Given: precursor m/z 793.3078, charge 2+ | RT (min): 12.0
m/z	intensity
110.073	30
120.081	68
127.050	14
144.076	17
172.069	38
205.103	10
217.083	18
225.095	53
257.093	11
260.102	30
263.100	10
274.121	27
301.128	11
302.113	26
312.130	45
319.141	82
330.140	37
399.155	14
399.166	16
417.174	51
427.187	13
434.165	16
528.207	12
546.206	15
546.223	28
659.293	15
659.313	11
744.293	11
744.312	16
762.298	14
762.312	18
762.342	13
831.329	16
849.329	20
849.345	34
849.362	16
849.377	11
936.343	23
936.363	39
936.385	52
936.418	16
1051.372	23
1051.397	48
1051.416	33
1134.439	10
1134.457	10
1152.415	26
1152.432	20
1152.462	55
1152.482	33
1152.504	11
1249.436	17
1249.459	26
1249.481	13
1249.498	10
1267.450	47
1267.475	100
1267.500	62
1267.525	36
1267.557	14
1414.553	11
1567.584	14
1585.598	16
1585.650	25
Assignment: NGFDTDSSCLESHSS, probability 99%
Mods: none
Calculated mass: 1584.5998 Da
Precursor mass error: +0.8 ppm
Intensity explained: 54%
Cleavages seen: 11 of 14
Protein: Interferon gamma receptor 1 (IFNGR1, P15260)
Protein positions: 410-424
Species: Homo sapiens
Measured neutral mass: 1584.601 Da
Labelled peaks: imm H 110.073, imm F 120.081, a2 144.076, b2 172.069, internal DT 217.083, b3-18 301.128, b3-17 302.113, y3-18 312.130, b3 319.141, y3 330.140, y4-18 399.166, y4 417.174, b4 434.165, y5-18 528.207, y5 546.223, y6 659.293, y7-18 744.293, y7 762.312, y8-18 831.329, y8 849.345, y9 936.363, y10 1051.397, y11-18 1134.439, b11-17 1152.415, y11 1152.462, y12-18 1249.459, y12 1267.475, y13 1414.553

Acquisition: Species: Homo sapiens. Which protease was used? None; the peptides were measured undigested. Instrument | TripleTOF 5600.